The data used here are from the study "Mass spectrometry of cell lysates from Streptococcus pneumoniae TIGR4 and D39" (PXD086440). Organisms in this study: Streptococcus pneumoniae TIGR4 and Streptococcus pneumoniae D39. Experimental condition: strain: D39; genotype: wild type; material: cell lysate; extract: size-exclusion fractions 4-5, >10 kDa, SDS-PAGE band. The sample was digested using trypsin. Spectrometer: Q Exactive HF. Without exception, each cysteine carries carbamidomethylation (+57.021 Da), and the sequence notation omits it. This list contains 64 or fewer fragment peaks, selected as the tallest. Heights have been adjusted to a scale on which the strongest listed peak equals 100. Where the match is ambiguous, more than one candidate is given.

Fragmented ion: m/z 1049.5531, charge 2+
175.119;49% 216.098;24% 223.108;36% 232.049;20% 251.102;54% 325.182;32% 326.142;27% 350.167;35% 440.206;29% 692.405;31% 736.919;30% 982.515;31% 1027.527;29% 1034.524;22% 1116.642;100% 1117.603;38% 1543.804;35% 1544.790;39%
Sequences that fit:
#1 SYVFESLRPTPELSFAVR | 0.90
Molecular formula: C97H148N24O28; Monoisotopic mass: 2097.0895 Da; Precursor mass error: +1.0 ppm; Explained intensity: 40%; Backbone bonds with an ion: 6 of 17; From protein: Phosphoglucomutase (pgm, A0A0H2ZN08); Taxon: Streptococcus pneumoniae; Neutral mass: 2097.092 Da; Order taken from the database: S1-Y2, F4-E5, S6-R8, P9-E12, L13-V17
Identified fragments:
  175.119 y1
  692.405 y6
  736.919 y13^2
  251.102 b2
  350.167 b3
  982.515 b8
  223.108 a2